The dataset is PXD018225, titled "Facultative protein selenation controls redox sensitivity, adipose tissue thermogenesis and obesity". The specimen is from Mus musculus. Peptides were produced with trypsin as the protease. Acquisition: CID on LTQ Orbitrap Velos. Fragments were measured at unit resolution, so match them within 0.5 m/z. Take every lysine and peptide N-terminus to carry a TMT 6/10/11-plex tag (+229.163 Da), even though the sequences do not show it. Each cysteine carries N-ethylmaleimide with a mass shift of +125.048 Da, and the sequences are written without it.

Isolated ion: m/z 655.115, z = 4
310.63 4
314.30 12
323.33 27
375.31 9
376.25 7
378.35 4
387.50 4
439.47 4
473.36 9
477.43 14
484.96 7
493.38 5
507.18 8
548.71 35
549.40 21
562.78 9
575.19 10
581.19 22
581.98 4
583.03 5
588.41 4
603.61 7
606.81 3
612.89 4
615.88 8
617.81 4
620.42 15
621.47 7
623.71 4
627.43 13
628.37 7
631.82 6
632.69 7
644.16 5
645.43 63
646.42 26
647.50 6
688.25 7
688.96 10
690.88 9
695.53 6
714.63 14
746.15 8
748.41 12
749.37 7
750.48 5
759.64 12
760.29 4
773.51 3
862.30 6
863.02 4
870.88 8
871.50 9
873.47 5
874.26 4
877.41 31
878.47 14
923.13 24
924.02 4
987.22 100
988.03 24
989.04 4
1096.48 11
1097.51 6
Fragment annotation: y4^2+ = 323.33; b4^2+ = 375.31; y2 = 477.43; b2 = 507.18; y10^3+ or y3 = 548.71; y11^3+ = 581.19; b3 = 620.42; b3 13C = 621.47; y4-H2O = 627.43; y4-H2O 13C = 628.37; y4 = 645.43; y4 13C = 646.42; b9^2+ = 759.64; y5 = 773.51; y11^2+ = 870.88; b10^2+ = 873.47; b5 = 877.41; b5 13C = 878.47; b11^2+ = 923.13; b12^2+ = 987.22
Potential peptides:
  NYLEQPGKECVQPATK | 0.99
PTMs: only the fixed ones | Elemental formula: C108[13C]12H192N25[15N]3O34S | Matched intensity: 58% | Cleavages seen: 9 of 15 | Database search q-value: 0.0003 | From protein: Sarcoplasmic/endoplasmic reticulum calcium ATPase 2 (Atp2a2, O55143) | Protein positions: 989-1004 | Observed mass: 2616.431 Da | Residues whose order the peaks leave open: N1-Y2, P6-E9, P13-A14, T15-K16